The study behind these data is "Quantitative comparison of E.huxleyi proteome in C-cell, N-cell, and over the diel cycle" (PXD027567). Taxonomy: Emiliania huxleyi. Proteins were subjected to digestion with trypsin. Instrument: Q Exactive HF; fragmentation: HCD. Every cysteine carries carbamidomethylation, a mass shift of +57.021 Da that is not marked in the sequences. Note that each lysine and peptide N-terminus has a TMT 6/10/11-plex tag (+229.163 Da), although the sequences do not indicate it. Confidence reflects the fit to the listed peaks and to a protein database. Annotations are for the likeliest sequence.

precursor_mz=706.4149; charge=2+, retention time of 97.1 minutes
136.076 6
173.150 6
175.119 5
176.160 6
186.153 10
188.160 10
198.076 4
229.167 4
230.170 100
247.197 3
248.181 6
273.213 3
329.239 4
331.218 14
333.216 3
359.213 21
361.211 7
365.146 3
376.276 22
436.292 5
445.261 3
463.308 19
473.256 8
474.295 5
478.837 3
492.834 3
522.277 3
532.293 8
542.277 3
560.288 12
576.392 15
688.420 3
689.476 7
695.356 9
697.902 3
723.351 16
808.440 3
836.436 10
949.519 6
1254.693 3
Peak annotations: y1 +K 376.276; y2 +S 463.308; y3 +L 576.392; y4 +I 689.476; b1 +E 359.213; b2 +N 473.256; b3 +S 560.288; b4 +Y 723.351; b5 +I 836.436; b6 +L 949.519; b3-H2O 542.277; a1 331.218; a2 445.261; a3 532.293; a4 695.356; a5 808.440; precursor-NH3++ 697.902; internal NSY 365.146; imm Y 136.076; intact tag 230.170
Top hit: ENSYILSK
P(correct): 0.99
Mass error: +2.0 ppm
Share of listed intensity explained: 75%
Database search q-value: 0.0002